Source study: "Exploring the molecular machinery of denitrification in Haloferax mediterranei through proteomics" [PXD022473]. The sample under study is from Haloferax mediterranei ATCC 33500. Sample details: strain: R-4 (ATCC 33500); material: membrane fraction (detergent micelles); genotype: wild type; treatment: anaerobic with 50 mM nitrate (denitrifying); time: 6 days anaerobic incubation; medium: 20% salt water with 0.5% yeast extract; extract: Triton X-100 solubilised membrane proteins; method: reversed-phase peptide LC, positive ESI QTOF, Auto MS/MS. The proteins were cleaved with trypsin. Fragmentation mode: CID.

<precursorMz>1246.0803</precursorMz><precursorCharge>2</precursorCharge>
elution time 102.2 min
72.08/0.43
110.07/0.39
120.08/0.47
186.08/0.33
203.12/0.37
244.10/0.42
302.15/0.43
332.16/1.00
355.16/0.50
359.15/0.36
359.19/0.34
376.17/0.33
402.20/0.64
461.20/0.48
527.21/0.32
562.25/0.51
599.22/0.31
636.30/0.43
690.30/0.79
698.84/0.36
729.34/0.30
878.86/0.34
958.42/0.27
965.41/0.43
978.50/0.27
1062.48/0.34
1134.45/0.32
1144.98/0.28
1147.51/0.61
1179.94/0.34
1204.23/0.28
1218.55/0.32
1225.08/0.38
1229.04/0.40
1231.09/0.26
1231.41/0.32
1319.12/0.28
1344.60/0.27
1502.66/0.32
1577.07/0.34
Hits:
1. EK(+43.01)TPEQAMSDLASQLEQTEQNA (0.40)
2. anything else (0.60)
Observed mass: 2490.146 Da
Annotated peaks:
186.08 y2-H2O
332.16 y3
355.16 int(PEQ)
359.15 int(EQT)
402.20 b3
461.20 y4
562.25 y5
690.30 y6
958.42 b8
1147.51 y10
1218.55 y11
1344.60 b12